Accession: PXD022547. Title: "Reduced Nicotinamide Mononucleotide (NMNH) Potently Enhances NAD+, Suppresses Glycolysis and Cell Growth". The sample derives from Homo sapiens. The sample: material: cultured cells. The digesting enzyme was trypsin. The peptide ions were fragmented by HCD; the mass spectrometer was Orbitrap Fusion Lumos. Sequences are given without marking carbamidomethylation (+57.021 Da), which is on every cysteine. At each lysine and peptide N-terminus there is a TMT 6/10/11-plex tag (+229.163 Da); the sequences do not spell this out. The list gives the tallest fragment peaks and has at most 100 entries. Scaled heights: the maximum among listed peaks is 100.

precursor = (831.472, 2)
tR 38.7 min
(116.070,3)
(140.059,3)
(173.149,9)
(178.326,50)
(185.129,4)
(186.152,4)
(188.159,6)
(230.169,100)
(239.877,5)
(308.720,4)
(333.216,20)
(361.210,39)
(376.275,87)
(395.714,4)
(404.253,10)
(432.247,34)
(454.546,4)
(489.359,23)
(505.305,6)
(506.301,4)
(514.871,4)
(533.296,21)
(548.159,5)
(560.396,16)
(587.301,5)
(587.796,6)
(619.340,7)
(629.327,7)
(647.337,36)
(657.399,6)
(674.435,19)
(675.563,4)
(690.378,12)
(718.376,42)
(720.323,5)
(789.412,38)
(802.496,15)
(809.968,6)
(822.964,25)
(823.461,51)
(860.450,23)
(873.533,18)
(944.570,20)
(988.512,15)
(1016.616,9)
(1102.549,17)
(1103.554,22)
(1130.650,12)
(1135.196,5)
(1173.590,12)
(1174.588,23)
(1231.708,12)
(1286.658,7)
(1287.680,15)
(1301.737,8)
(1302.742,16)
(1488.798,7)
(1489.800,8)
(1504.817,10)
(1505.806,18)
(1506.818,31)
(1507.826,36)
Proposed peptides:
#1 MATNAAAQNAIK (almost certain, 99%)
Matched intensity: 64%
Protein match: Talin-1 (TLN1, Q9Y490)
Position in protein: 899-910
Taxon: Homo sapiens
Observed mass: 1660.929 Da
Order not shown by the fragments: none
What each peak is: y1 at 376.275; y2 at 489.359; y3 at 560.396; y4 at 674.435; y5 at 802.496; y6 at 873.533; y7 at 944.570; y11 at 1301.737; b1 at 361.210; b2 at 432.247; b3 at 533.296; b4 at 647.337; b5 at 718.376; b6 at 789.412; b7 at 860.450; b8 at 988.512; b9 at 1102.549; b10 at 1173.590; b4-H2O at 629.327; a1 at 333.216; a2 at 404.253; a3 at 505.305; a4 at 619.340; a5 at 690.378; parent-NH3^2 at 822.964; int AI at 185.129; tag ion at 230.169; b9+i at 1103.554